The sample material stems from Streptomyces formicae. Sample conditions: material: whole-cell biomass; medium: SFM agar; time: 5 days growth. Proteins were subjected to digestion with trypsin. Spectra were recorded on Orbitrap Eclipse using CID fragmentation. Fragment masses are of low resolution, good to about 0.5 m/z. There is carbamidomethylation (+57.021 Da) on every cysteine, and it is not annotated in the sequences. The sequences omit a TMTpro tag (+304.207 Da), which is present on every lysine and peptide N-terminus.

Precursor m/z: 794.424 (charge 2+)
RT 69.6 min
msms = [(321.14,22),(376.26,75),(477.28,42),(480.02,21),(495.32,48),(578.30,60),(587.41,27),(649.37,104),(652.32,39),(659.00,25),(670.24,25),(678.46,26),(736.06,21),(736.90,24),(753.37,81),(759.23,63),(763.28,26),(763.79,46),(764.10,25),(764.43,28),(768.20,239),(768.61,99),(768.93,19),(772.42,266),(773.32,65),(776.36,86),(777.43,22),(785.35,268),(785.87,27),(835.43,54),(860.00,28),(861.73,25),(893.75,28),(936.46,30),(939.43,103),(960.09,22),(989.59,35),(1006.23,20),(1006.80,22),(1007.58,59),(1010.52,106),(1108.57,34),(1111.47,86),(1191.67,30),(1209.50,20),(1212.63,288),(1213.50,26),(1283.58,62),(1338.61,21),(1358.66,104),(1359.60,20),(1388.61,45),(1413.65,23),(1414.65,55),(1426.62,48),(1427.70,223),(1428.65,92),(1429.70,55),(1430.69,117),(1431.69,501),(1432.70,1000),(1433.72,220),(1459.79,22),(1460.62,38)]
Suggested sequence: ATTAWTATTFGR [99%]
Modifications: only the fixed ones | Calculated mass: 1586.8377 Da | Protein match: Serine aminopeptidase S33 domain-containing protein (KY5_0015c, A0A291Q0K5) | Residues: 557-568 | Species: Streptomyces formicae | Observed mass: 1586.833 Da
Annotated peaks:
b1	376.26
b2	477.28
b3	578.30
b4	649.37
y6	652.32
y7	753.37
precursor-H2O(2+)	785.35
b5	835.43
b6	936.46
y8	939.43
b7-H2O	989.59
b7	1007.58
y9	1010.52
b8	1108.57
y10	1111.47
b9-H2O	1191.67
b9	1209.50
y11	1212.63
y11 M+1	1213.50
b10-H2O	1338.61
b11	1413.65